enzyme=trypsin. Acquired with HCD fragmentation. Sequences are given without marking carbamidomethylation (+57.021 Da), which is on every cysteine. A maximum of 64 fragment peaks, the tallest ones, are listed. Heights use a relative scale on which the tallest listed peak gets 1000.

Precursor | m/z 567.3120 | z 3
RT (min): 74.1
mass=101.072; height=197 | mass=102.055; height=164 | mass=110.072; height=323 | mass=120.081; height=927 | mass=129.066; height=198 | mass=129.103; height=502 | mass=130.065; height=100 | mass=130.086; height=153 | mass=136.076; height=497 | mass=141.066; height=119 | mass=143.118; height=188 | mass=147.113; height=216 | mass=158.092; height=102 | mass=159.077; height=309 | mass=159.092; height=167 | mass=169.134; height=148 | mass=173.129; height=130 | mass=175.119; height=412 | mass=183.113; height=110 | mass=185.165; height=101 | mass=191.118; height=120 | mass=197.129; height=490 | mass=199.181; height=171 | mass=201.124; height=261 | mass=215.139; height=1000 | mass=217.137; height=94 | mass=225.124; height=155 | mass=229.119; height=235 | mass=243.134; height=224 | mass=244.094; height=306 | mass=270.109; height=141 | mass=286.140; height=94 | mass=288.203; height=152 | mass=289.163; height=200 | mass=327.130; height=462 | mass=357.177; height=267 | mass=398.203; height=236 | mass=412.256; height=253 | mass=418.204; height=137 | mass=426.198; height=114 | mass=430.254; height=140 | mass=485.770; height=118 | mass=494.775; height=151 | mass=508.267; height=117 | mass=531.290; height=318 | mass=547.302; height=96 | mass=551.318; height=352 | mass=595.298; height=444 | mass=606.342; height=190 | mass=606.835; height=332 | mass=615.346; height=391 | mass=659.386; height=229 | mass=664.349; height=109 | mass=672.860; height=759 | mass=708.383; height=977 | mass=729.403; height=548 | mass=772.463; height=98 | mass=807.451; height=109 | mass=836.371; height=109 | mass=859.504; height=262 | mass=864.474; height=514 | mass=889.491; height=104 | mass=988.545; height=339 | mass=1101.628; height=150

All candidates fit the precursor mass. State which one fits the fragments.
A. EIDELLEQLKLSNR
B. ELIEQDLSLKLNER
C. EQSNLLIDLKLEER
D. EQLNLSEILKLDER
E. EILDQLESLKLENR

Answer: E (EILDQLESLKLENR). Counting the matched b and y ions gives 4 for A, 10 for B, 1 for C, 1 for D and 16 for E.

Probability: 0.99
Explained peaks: 101.07: imm(Q); 102.06: a1; 158.09: y1-NH3; 173.13: internal-SL-CO; 175.12: y1; 183.11: internal-SL-H2O; 201.12: internal-SL; 215.14: a2; 225.12: b2-H2O; 229.12: internal-LD; 243.13: b2; 244.09: internal-DQ; 289.16: y2; 357.18: internal-LDQ; 418.20: y3; 430.25: y7²⁺; 485.77: y8-H2O²⁺; 494.78: y8²⁺; 531.29: y4; 551.32: y9²⁺; 606.34: y10-H2O²⁺; 606.84: y10-NH3²⁺; 615.35: y10²⁺; 659.39: y5; 664.35: y11-NH3²⁺; 672.86: y11²⁺; 729.40: y12²⁺; 772.46: y6; 859.50: y7; 988.55: y8; 1101.63: y9